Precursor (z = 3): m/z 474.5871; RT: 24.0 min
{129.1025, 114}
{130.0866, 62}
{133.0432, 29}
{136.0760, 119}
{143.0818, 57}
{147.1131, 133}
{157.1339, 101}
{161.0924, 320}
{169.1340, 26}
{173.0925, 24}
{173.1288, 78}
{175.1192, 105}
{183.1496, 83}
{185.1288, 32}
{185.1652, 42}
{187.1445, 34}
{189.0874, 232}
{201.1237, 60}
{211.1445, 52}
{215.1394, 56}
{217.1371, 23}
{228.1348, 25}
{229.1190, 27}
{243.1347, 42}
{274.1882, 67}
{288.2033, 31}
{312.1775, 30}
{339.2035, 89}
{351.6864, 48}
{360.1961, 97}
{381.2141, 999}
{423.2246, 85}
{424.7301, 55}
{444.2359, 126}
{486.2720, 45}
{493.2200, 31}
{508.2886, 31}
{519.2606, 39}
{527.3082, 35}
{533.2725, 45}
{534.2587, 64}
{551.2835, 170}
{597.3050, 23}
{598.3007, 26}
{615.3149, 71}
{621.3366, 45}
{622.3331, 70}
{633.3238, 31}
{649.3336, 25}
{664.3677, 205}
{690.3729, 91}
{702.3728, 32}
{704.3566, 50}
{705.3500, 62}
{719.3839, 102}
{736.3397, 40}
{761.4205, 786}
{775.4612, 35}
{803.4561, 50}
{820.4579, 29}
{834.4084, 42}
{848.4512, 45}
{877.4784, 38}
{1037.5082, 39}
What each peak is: 147.11 = y1+ | 820.46 = y7+ | 877.48 = y8+ | 1037.51 = y9+ | 519.26 = y9++ | 185.13 = b2+ | 129.10 = y1-H2O+ | 130.09 = y1-NH3+ | 157.13 = a2+ | 133.04 = immonium C(cam) | 136.08 = immonium Y
Hits:
- AISIC[Carbamidomethyl]GPGVEYKK (strong)
Mods: carbamidomethylation on C5
Theoretical neutral mass: 1420.7384 Da
Error: +0.7 ppm
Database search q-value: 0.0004
Observed mass: 1420.739 Da
Residues whose order the peaks leave open: A1-I2, S3-I4, P7-K12
Probable second peptide in the scan: TSPLQFEK [z=2] - 189.09 = b2+ | 423.22 = y3+ | 551.28 = y4+ | 664.37 = y5+ | 761.42 = y6+ | 848.45 = y7+

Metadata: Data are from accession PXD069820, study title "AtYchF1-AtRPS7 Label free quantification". Organism(s): Arabidopsis thaliana. Label-free proteomics of Arabidopsis seedlings overexpressing AtYchF1 or AtRPS7 in their respective knockdown mutant backgrounds. Lines expressing interaction-deficient mutant forms are included to assess the functional significance of the YchF1–RPS7 interaction, with Columbia wild type as a control. Sample details: material: whole seedlings; time: 11 days old. Proteolytic enzyme: trypsin. The instrument in this experiment was Orbitrap Fusion Lumos; ions were fragmented by HCD.